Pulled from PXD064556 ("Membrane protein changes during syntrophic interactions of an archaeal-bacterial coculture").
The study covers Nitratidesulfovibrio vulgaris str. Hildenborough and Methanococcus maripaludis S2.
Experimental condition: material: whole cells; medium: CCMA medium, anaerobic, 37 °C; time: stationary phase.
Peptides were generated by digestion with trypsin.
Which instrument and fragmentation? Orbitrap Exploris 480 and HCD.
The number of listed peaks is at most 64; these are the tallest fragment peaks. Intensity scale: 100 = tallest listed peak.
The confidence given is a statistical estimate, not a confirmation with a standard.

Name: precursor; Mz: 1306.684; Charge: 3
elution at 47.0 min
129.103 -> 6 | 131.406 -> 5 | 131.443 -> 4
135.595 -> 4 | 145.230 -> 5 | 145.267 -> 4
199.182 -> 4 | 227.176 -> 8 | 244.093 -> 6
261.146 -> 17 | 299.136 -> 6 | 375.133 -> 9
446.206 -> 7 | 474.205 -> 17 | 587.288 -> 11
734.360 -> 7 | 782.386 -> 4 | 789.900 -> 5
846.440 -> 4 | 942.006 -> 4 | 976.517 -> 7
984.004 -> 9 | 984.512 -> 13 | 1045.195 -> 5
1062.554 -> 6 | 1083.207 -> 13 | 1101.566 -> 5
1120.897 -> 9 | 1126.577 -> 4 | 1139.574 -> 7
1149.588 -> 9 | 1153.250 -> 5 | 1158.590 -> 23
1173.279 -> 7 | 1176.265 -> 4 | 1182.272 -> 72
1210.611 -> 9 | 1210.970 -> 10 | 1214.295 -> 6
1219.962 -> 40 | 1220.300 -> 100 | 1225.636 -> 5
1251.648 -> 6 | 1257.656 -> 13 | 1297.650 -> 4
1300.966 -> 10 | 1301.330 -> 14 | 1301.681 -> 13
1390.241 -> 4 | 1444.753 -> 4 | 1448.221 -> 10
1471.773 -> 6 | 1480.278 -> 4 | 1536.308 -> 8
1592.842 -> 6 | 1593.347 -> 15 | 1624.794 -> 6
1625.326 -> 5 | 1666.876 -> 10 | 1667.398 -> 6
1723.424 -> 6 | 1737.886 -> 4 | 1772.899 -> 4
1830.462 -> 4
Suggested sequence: AGDMVLFNKYAGTEIKIDGVEHLVMREDDILAIIE
Confidence: 90%
Next best: -
Intensity explained: 27%; Backbone bonds with an ion: 14 of 34; Protein match: Co-chaperonin GroES (groES, Q72AL5); Taxon: Nitratidesulfovibrio vulgaris; Neutral mass: 3917.030 Da; Order taken from the database: A1-D3, N8-K9, G12-D18, G19-E21, H22-L23, V24-R26, E27-A32, I34-E35
Peak assignments: 261.15 y2, 1666.88 y14, 976.52 y17(2+), 1390.24 y25(2+), 1471.77 y26(2+), 1592.84 y28(2+), 244.09 b3, 375.13 b4, 474.21 b5, 587.29 b6, 734.36 b7, 1139.57 b10, 1210.61 b11, 984.00 b18(2+), 1126.58 b21(2+), 1251.65 b23(2+), 1444.75 b26(2+), 1772.90 b32(2+), 446.21 a5, 984.51 b18(2+) M+1, 1593.35 y28(2+) M+1